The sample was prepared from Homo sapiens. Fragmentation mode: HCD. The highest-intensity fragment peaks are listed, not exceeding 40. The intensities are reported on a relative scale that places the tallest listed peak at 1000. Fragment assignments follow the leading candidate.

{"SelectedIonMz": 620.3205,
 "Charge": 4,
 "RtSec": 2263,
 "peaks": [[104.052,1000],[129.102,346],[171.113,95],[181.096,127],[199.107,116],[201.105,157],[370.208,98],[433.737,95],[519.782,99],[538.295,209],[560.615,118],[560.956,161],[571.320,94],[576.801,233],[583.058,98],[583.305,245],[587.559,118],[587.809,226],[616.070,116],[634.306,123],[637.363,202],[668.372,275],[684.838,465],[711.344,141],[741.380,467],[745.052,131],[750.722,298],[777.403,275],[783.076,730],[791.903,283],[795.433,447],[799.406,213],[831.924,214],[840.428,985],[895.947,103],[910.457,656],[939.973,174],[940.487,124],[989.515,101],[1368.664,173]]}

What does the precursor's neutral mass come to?
2477.253 Da, obtained as 4 × (m/z − 1.00728).

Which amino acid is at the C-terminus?
Tyrosine, Y.

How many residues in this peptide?
A total of 23 residues.

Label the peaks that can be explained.
imm M 104.052, y15++ 840.428, y22+++ 783.076, y8+ 910.457, y13++ 741.380, y12++ 684.838, y7+ 795.433, y21+++ 750.722, y14++ 791.903, y10++ 576.801, y22++++ isotope 587.809, y15-NH3++ 831.924, b8+ 799.406, y4+ 538.295, y5+ 637.363, y17++ 939.973, y12+ 1368.664, a2+ 201.105, internal-PT-H2O 181.096, y11++ 634.306, y22++++ 587.559, y15+++ 560.615, internal-PT 199.107, y16-NH3++ 895.947, y18++ 989.515, y9++ 519.782, internal-PSGK 370.208, internal-VA 171.113

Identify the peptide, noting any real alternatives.
MPSGKVAQPTITDNKDGTVTVRY
Confidence: near certain